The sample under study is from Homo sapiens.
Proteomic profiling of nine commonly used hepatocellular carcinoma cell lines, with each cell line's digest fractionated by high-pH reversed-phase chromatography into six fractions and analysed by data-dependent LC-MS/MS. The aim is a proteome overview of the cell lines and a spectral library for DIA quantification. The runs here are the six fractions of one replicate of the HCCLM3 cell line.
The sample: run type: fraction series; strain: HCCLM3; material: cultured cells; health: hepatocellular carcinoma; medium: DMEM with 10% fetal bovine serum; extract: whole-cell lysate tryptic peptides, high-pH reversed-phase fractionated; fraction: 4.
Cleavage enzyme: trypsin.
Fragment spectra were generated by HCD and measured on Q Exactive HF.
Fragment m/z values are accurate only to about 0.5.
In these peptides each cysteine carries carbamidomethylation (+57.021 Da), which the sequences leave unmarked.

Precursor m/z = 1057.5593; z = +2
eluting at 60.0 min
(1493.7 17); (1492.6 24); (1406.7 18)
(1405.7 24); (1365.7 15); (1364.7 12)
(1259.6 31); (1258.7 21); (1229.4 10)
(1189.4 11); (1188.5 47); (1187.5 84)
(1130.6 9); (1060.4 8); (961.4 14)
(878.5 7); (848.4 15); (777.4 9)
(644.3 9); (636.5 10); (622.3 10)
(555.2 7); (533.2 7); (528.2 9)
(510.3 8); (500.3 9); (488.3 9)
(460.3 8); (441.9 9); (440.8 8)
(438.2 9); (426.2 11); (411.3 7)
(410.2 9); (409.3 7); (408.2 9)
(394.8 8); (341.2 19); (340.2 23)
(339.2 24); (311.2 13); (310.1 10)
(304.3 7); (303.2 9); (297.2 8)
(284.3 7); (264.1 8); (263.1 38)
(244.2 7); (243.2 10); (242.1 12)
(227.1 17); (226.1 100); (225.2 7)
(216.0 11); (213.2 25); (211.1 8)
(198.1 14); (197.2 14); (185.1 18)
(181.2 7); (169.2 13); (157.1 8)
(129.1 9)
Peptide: VLAPQISFAPEIASEEERK - 99%
Elemental formula: C94H152N24O31
Mass error: -0.7 ppm
Matched intensity: 34%
Bonds covered: 10 of 18
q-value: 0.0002
Protein match: Ribosyldihydronicotinamide dehydrogenase [quinone] (NQO2, P16083)
Taxon: Homo sapiens
Neutral mass: 2113.104 Da
Marked peaks:
m/z 129.1: y1-H2O
m/z 185.1: a2
m/z 213.2: b2
m/z 284.3: b3
m/z 303.2: y2
m/z 622.3: b6
m/z 777.4: y6
m/z 848.4: y7
m/z 961.4: y8
m/z 1187.5: y10
m/z 1188.5: y10 M+1
m/z 1258.7: y11
m/z 1405.7: y12
m/z 1492.6: y13
m/z 1493.7: y13 M+1